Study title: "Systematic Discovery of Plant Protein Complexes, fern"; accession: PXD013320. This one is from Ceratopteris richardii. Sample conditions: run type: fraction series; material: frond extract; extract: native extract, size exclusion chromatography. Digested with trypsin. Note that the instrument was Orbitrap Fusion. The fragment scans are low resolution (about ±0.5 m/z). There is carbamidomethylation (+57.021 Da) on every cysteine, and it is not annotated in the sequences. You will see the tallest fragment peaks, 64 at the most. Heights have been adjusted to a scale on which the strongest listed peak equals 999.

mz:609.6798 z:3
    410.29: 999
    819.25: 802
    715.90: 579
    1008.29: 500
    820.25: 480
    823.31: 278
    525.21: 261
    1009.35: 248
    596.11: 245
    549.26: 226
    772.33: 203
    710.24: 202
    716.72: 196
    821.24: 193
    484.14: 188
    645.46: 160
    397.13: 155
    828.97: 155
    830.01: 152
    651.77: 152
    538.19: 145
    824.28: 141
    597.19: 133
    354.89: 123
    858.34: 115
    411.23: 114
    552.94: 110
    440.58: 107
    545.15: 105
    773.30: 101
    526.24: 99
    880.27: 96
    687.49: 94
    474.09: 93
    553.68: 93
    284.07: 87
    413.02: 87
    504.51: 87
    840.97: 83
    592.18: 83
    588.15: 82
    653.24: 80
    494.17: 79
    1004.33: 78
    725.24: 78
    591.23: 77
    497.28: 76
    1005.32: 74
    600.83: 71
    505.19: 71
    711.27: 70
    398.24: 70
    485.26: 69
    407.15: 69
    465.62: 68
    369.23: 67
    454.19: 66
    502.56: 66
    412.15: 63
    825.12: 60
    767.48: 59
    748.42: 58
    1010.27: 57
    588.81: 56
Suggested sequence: VAILGAAGGIGQPLAMLM[+15.9949]K (confidence 95%)
Modified residues: oxidation on M18; Formula: C81H143N21O22S2; Theoretical neutral mass: 1826.0158 Da; Intensity explained: 70%; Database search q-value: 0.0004; Organism: Ceratopteris richardii; Neutral mass: 1826.018 Da
Ions assigned:
    410.29: 999 "y7++"
    819.25: 802 "y7"
    715.90: 579 "y15++"
    1008.29: 500 "b12"
    820.25: 480 "y7 isotope"
    823.31: 278 "b10"
    525.21: 261 "b6"
    1009.35: 248 "b12 isotope"
    596.11: 245 "b7"
    549.26: 226 "?"
    772.33: 203 "y16++"
    710.24: 202 "b9"
    716.72: 196 "?"
    821.24: 193 "?"
    484.14: 188 "?"
    645.46: 160 "b15++"
    397.13: 155 "b4"
    828.97: 155 "y17++"
    830.01: 152 "?"
    651.77: 152 "y13++"
    538.19: 145 "y4"
    824.28: 141 "b10 isotope"
    597.19: 133 "?"
    354.89: 123 "?"
    858.34: 115 "?"
    411.23: 114 "?"
    552.94: 110 "?"
    440.58: 107 "b11++"
    545.15: 105 "?"
    773.30: 101 "?"
    526.24: 99 "b6 isotope"
    880.27: 96 "b11"
    687.49: 94 "y14++"
    474.09: 93 "y8++"
    553.68: 93 "b13++"
    284.07: 87 "b3"
    413.02: 87 "?"
    504.51: 87 "?"
    840.97: 83 "b18++"
    592.18: 83 "?"
    588.15: 82 "y11++"
    653.24: 80 "b8"
    494.17: 79 "?"
    1004.33: 78 "y9"
    725.24: 78 "?"
    591.23: 77 "?"
    497.28: 76 "?"
    1005.32: 74 "?"
    600.83: 71 "b14-H2O++"
    505.19: 71 "?"
    711.27: 70 "b9 isotope"
    398.24: 70 "?"
    485.26: 69 "?"
    407.15: 69 "y3"
    465.62: 68 "?"
    369.23: 67 "?"
    454.19: 66 "b5"
    502.56: 66 "y9++"
    412.15: 63 "?"
    825.12: 60 "?"
    767.48: 59 "b17++"
    748.42: 58 "?"
    1010.27: 57 "?"
    588.81: 56 "?"